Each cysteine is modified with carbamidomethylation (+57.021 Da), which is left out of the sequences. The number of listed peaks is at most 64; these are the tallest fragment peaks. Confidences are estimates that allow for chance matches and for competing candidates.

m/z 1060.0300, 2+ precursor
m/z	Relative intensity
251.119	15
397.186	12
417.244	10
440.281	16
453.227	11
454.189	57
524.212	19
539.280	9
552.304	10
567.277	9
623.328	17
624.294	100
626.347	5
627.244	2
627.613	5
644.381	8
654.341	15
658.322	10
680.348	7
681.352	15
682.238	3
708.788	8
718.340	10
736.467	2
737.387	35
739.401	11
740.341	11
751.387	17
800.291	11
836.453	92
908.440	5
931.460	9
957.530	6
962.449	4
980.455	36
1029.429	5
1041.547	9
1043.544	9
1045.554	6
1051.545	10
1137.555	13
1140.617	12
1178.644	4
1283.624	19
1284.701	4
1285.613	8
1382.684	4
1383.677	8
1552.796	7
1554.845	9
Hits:
- [Gln->pyro-Glu]-QVDAGLGLVFGVNDAGAVFMR (very strong)
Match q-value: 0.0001 | Neutral mass: 2118.045 Da
Fragment ions:
y(3): 453.227
y(4): 552.304
y(5): 623.328
y(6): 680.348
y(7): 751.387
y(9): 980.455
y(12): 1283.624
y(13): 1382.684
y(15): 1552.796
b(5): 454.189
b(6): 567.277
b(7): 624.294
b(8): 737.387
b(9): 836.453
y(9)-H2O: 962.449
a(6): 539.280

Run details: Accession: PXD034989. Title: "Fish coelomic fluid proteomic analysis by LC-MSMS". Proteolysis: trypsin. Instrument of acquisition: timsTOF Pro.